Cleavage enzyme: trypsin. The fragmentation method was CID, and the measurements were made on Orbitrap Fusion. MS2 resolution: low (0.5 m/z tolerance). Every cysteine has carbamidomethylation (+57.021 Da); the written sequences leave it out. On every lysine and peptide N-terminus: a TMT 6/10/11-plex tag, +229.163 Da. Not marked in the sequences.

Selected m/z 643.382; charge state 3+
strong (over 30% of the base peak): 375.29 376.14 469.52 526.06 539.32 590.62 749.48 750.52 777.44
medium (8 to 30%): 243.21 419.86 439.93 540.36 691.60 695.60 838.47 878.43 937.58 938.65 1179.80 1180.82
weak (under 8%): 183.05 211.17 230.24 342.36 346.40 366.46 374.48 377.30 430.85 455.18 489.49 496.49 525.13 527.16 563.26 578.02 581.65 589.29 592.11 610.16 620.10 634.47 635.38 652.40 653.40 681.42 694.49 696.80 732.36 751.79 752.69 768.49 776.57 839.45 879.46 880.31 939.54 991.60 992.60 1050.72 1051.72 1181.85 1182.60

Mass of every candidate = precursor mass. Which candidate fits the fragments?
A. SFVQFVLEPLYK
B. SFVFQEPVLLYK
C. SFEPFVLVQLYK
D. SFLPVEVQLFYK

Answer A: SFVQFVLEPLYK.

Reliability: very strong
Fragment ions:
539.32 y_2
652.40 y_3
749.48 y_4
375.29 y_4(2+)
878.43 y_5
439.93 y_5(2+)
991.60 y_6
496.49 y_6(2+)
691.60 b_4
838.47 b_5
419.86 b_5(2+)
937.58 b_6
469.52 b_6(2+)
1050.72 b_7
526.06 b_7(2+)
1179.80 b_8
590.62 b_8(2+)
695.60 b_10(2+)
635.38 y_3-NH3
540.36 y_2 M+1
750.52 y_4 M+1
839.45 b_5 M+1
879.46 y_5 M+1
938.65 b_6 M+1
992.60 y_6 M+1
1180.82 b_8 M+1